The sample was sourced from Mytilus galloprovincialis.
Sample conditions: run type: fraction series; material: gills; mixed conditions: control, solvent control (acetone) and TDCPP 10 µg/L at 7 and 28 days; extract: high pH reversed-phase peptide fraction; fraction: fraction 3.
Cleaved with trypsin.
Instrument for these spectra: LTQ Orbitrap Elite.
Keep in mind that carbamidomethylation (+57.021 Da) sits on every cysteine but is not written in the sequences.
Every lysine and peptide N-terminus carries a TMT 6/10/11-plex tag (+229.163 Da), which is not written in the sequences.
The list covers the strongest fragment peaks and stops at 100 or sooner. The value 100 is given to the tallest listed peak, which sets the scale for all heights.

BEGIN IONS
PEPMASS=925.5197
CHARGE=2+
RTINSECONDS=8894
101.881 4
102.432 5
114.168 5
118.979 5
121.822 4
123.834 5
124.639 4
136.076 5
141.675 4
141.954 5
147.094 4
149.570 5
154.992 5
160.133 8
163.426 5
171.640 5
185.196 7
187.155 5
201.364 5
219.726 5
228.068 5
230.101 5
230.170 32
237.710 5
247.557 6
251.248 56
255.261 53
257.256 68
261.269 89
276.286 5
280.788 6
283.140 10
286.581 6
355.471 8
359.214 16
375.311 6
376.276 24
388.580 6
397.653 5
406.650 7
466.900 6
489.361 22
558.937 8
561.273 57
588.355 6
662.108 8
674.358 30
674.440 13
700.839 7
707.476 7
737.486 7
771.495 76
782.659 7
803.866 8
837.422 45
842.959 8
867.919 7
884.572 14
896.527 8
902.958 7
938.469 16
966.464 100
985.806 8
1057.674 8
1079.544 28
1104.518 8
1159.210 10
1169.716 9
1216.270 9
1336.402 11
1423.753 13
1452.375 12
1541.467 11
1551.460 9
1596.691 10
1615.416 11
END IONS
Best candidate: ESDLYELPGQLK, firm
Theoretical neutral mass: 1849.0239 Da
Bonds covered: 9 of 11
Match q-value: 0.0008
Source protein: Collagen, type VI, alpha (MGAL_10B022863, A0A8B6H779)
Protein's organism: Mytilus galloprovincialis
Marked peaks:
  136.076 immonium Y
  230.170 intact tag
  283.140 internal-PGQ
  359.214 b1
  376.276 y1
  489.361 y2
  561.273 b3
  674.358 b4
  674.440 y4
  771.495 y5
  837.422 b5
  884.572 y6
  938.469 a6
  966.464 b6
  1079.544 b7